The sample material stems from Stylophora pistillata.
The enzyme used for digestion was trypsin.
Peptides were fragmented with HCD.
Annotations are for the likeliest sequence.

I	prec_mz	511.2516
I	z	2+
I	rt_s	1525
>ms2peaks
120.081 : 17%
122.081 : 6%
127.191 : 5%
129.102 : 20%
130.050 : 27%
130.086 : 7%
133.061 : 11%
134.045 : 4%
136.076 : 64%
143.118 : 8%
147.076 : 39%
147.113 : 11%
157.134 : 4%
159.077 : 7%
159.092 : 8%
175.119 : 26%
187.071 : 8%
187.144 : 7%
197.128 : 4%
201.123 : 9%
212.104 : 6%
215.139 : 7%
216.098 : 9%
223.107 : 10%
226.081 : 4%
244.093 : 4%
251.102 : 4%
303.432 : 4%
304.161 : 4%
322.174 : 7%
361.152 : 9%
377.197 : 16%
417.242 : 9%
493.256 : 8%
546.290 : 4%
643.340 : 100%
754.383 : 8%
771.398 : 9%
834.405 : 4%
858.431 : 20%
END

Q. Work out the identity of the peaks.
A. immonium Y (136.076), y(1) (175.119), int. SQ (216.098), a(2) (223.107), b(2) (251.102), y(2) (304.161), y(5) 2+ (322.174), b(3)-H2O (361.152), y(6)-H2O 2+ (377.197), y(3) (417.242), y(4) (546.290), y(5) (643.340), y(6) (771.398), y(7) (858.431)

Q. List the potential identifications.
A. YSQPELER
Reliability: 99%

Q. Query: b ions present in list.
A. b2.

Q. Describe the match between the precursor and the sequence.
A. The mass error is +1.0 ppm, as the calculated m/z is 511.2511.

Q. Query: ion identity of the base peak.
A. m/z: 643.340 | Ion: y(5) | Description: the last 5 residues (PELER), charge 1+